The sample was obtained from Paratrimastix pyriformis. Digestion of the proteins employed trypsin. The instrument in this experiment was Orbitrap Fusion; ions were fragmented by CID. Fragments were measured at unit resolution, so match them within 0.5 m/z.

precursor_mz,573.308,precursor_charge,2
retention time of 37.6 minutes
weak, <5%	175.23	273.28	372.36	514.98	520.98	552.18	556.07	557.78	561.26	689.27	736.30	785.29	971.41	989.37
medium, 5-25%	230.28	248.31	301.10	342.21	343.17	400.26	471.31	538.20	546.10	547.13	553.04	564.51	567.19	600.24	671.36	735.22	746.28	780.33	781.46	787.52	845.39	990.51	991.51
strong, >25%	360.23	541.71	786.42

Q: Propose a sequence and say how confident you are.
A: [TMT6plex]-AVAEADQGR - 99%

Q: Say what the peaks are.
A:
y1 175.23
a1 273.28
b1 301.10
y3-H2O 342.21
y3 360.23
a2 372.36
b2 400.26
b3 471.31
y5 546.10
y5 isotope 547.13
parent-H2O 2+ 564.51
b4 600.24
b5 671.36
y7 746.28
b6 786.42
b6 isotope 787.52
y8 845.39
b8 971.41

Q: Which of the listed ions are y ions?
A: y1, y3, y5, y7 and y8.

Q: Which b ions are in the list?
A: b1, b2, b3, b4, b5, b6 and b8.

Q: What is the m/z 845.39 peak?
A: m/z 845.39, ion y8, the last 8 residues (VAEADQGR), charge 1+.

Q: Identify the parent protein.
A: Nucleolar protein 11 C-terminal domain-containing protein (PAPYR_7972, A0ABQ8UBL1), residues 43 to 51.